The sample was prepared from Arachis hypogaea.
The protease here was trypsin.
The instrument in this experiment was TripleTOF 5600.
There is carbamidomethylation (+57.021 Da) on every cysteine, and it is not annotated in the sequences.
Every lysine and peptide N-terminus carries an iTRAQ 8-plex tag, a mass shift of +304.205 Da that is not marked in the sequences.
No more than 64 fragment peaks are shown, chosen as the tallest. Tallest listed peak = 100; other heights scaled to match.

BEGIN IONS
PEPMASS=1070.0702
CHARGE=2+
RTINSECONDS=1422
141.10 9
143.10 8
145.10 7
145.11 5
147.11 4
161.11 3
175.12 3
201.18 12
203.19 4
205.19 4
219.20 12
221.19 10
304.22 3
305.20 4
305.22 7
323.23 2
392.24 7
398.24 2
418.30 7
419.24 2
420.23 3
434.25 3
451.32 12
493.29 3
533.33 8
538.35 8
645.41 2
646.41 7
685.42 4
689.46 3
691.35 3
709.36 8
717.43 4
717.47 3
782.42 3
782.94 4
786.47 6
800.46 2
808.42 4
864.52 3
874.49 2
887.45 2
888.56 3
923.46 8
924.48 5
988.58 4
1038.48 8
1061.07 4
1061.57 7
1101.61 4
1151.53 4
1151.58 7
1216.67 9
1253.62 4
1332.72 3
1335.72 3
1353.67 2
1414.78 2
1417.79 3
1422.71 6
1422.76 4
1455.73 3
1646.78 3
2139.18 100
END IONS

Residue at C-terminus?
Residue: lysine (K).

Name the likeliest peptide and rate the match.
1) STSEVDDLTTTFSK, probability 0.99

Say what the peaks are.
451.32 → y1
538.35 → y2
685.42 → y3
786.47 → y4
988.58 → y6
1216.67 → y8
392.24 → b1
493.29 → b2
709.36 → b4
808.42 → b5
923.46 → b6
1038.48 → b7
1151.58 → b8
1353.67 → b10
691.35 → b4-18
1061.07 → precursor-18^2+
1061.57 → precursor-17^2+